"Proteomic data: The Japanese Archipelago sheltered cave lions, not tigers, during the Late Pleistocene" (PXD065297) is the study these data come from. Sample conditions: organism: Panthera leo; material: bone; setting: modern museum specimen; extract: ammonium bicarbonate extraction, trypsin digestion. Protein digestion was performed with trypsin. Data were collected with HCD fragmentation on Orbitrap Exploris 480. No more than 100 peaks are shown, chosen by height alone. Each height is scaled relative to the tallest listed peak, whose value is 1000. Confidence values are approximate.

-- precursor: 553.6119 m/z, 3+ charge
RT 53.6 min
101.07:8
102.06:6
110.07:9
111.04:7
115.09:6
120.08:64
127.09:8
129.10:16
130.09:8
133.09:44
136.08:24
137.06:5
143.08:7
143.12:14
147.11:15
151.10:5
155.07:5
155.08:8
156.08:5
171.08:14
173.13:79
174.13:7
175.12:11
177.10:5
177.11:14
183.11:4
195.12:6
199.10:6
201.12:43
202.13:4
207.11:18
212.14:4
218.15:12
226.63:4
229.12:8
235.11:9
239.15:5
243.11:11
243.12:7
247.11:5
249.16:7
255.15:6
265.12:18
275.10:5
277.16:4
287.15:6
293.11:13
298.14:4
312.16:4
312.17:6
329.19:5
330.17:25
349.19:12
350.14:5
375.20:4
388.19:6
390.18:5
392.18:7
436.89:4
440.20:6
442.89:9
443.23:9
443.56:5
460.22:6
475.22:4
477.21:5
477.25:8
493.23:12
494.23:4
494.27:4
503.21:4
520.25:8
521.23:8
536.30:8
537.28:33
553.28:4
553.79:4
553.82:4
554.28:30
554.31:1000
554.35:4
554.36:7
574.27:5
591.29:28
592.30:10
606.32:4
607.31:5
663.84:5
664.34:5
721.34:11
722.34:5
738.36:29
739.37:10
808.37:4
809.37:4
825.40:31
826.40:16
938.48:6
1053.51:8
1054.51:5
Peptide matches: {"SLEYLDLSFNQMAK": 0.99}
Mass error: +7.1 ppm
Backbone bonds with an ion: 12 of 13
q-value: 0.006
Assigned peaks:
immonium Q 101.07
immonium E 102.06
immonium F 120.08
y1-H2O+ 129.10
y1-NH3+ 130.09
immonium Y 136.08
y1+ 147.11
a2+ 173.13
a2+ iso1 174.13
b2-H2O+ 183.11
b2+ 201.12
b2+ iso1 202.13
int. SF-CO 207.11
y2+ 218.15
int. LD 229.12
int. SF 235.11
int. NQ 243.11
int. YL-CO 249.16
int. EY-CO 265.12
int. EY-H2O 275.10
int. YL 277.16
int. EY 293.11
b3-H2O+ 312.16
b3+ 330.17
y3+ 349.19
int. FNQ 390.18
int. YLD 392.18
y4-NH3+ 460.22
b4-H2O+ 475.22
int. SFNQ 477.21
y4+ 477.25
b4+ 493.23
b4+ iso1 494.23
int. EYLD 521.23
y5-NH3+ 574.27
y5+ 591.29
y5+ iso1 592.30
b5+ 606.32
b6+ 721.34
b6+ iso1 722.34
y6+ 738.36
y6+ iso1 739.37
y7-NH3+ 808.37
y7-NH3+ iso1 809.37
y7+ 825.40
y7+ iso1 826.40
y8+ 938.48
y9+ 1053.51
y9+ iso1 1054.51